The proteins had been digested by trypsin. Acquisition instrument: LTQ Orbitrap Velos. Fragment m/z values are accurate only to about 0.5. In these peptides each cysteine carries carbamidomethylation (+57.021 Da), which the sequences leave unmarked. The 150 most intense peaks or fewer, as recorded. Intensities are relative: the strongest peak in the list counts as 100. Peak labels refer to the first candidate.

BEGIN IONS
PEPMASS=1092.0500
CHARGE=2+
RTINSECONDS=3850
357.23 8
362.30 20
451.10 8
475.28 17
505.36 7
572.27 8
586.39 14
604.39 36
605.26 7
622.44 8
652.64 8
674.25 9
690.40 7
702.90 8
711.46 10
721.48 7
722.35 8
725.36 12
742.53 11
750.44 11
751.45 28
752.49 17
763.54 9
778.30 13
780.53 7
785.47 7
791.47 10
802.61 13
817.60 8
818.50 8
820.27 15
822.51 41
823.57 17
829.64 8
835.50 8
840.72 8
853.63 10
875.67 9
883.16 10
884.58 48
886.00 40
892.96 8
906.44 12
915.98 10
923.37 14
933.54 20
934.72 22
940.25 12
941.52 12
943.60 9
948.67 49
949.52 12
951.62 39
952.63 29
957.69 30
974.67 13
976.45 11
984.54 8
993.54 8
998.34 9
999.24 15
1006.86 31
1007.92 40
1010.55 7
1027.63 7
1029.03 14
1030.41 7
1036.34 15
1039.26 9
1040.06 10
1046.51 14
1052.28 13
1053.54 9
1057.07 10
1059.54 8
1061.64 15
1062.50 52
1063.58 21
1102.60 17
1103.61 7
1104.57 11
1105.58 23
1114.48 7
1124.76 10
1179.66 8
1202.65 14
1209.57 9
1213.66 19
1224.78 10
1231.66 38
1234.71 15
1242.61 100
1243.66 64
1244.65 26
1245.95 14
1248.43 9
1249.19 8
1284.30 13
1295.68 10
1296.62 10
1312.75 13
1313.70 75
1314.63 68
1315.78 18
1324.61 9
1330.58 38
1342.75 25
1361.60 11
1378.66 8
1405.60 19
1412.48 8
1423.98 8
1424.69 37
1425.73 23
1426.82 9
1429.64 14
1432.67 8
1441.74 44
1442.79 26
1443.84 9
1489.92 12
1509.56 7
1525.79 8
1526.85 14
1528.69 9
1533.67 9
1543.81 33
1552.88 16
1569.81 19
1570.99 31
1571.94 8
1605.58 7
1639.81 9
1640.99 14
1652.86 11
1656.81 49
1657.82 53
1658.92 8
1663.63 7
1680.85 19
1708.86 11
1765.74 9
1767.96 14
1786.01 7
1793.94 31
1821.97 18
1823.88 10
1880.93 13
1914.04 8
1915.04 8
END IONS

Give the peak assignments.
362.30 [y3]; 475.28 [y4]; 604.39 [y5]; 751.45 [y6]; 822.51 [y7]; 951.62 [y8]; 1242.61 [y10]; 1313.70 [y11]; 1441.74 [y12]; 721.48 [y12^2]; 1569.81 [y13]; 785.47 [y13^2]; 1656.81 [y14]; 892.96 [y15^2]; 1914.04 [y16]; 957.69 [y16^2]; 1006.86 [y17^2]; 742.53 [b7]; 941.52 [b9]; 1104.57 [b10]; 1361.60 [b12]; 1432.67 [b13]; 1708.86 [b15]; 1821.97 [b16]; 933.54 [y8-18]; 1295.68 [y11-18]; 1296.62 [y11-17]; 1424.69 [y12-17]; 1639.81 [y14-17]; 725.36 [b7-17]; 1680.85 [a15]; 1880.93 [a17]; 586.39 [y5-18 or a6]; 605.26 [y5 isotope]; 752.49 [y6 isotope]; 823.57 [y7 isotope]; 952.63 [y8 isotope]; 1243.66 [y10 isotope]; 1314.63 [y11 isotope]; 1425.73 [y12-17 isotope]; 1442.79 [y12 isotope]; 1657.82 [y14 isotope]; 1915.04 [y16 isotope]

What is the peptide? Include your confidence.
GIVEQSQQAYQEAFEISKK
Confidence: very strong, 99%
Could also be: none in contention

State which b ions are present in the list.
b7, b9, b10, b12, b13, b15 and b16.

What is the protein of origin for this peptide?
14-3-3 protein zeta (YWHAZ, Q5ZKC9), residues 140 to 158.

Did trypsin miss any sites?
The number of missed sites is 1: after K18.

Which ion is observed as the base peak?
m/z 1242.61: y10, the last 10 residues (YQEAFEISKK), charge 1+.